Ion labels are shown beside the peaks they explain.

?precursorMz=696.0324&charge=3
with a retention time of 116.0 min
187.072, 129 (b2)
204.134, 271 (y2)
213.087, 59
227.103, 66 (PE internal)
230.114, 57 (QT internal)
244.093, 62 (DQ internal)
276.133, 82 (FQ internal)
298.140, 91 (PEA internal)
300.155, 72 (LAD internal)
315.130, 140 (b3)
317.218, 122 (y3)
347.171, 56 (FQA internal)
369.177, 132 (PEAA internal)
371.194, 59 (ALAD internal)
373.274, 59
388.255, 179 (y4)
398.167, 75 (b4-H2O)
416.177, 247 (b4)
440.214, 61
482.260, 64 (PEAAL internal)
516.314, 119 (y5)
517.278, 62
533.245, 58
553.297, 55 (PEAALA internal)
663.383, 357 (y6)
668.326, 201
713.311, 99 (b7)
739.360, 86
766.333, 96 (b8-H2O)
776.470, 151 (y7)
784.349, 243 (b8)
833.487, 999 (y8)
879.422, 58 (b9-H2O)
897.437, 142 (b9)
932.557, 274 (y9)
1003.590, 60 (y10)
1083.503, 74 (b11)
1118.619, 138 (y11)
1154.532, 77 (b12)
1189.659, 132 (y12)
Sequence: ADQTPEAALADAVGLFQALGK
Probability correct: 99%
Modified residues: none
Elemental formula: C92H148N24O31
Share of listed intensity explained: 89%
Backbone bonds with an ion: 16 of 20
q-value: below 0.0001
Protein's organism: Paracoccus denitrificans
Neutral mass: 2085.075 Da

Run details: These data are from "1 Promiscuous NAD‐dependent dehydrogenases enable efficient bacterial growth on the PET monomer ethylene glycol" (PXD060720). This sample is of Paracoccus denitrificans SD1 origin. The peptides come from proteins digested with trypsin. Acquired on Orbitrap Exploris 480 with HCD.